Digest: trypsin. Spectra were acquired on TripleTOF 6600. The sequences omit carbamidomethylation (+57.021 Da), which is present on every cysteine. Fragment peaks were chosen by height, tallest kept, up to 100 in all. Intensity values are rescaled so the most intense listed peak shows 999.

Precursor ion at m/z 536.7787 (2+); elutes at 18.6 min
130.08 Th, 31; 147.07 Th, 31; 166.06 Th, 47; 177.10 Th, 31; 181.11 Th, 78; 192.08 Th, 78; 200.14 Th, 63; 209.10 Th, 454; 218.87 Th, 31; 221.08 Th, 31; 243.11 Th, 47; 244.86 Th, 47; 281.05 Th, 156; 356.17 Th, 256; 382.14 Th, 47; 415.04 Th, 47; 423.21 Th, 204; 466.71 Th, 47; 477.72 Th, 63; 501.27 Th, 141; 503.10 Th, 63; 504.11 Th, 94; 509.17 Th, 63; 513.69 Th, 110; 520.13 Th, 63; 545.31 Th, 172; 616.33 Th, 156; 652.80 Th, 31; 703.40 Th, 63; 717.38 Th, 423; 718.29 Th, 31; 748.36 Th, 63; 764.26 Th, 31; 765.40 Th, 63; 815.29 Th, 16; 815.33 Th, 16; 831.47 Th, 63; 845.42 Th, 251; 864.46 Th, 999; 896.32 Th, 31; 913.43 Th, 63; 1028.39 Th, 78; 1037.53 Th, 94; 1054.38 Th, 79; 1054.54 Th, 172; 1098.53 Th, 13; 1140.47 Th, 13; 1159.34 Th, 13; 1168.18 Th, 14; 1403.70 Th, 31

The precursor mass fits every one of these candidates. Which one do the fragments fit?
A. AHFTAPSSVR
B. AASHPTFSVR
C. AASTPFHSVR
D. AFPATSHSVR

A, namely AHFTAPSSVR.

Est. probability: 0.99
Peak labels:
* 181.11 = a2
* 209.10 = b2
* 356.17 = b3
* 501.27 = y9++
* 545.31 = y5
* 616.33 = y6
* 717.38 = y7
* 864.46 = y8